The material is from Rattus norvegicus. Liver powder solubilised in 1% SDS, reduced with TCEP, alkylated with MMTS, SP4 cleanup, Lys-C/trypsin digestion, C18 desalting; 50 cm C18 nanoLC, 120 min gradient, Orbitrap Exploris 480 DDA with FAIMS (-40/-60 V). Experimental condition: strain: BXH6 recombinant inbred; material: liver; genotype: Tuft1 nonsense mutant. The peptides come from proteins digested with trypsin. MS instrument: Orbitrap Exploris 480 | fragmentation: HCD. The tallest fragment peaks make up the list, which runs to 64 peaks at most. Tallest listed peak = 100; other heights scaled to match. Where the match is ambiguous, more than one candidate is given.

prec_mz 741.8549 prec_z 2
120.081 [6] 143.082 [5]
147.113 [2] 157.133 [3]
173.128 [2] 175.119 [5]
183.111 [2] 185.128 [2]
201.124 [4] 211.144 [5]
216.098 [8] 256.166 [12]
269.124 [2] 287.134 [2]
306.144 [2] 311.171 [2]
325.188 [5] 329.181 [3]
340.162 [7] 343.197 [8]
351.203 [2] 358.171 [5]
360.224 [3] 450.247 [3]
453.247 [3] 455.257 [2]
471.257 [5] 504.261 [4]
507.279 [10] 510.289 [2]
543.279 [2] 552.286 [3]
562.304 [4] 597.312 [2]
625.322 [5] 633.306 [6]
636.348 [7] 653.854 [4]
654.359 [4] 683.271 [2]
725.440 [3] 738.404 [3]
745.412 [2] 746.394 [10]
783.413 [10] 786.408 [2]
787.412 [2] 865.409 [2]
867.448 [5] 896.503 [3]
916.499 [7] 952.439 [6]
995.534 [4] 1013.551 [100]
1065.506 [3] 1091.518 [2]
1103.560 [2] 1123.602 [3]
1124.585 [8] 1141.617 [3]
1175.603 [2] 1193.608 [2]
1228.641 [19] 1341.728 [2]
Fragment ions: 175.119 [y1], 450.247 [y3], 636.348 [y5], 783.413 [y6], 896.503 [y7], 1124.585 [y9], 683.271 [b6-NH3], 120.081 [imm F]
Rank 1: EDNNNLFSVQFR
Match confidence: probable, 90%
Runners-up: none in contention
Chemical formula: C64H95N19O22
Mass error: +3.6 ppm
Matched intensity: 12%
Bonds covered: 6 of 11
Protein match: Presequence protease, mitochondrial (Pitrm1, A0A0G2K6D5)
Protein positions: 81-92
Species: Rattus norvegicus
Probable second peptide in the scan: AAISQPGILEDLEK, charge 2, m/z 742.41; its peaks: 143.082 [b2], 147.113 [y1], 256.166 [b3], 343.197 [b4], 471.257 [b5], 633.306 [y5], 746.394 [y6], 916.499 [y8], 1013.551 [y9], 1141.617 [y10], 1228.641 [y11], 1341.728 [y12]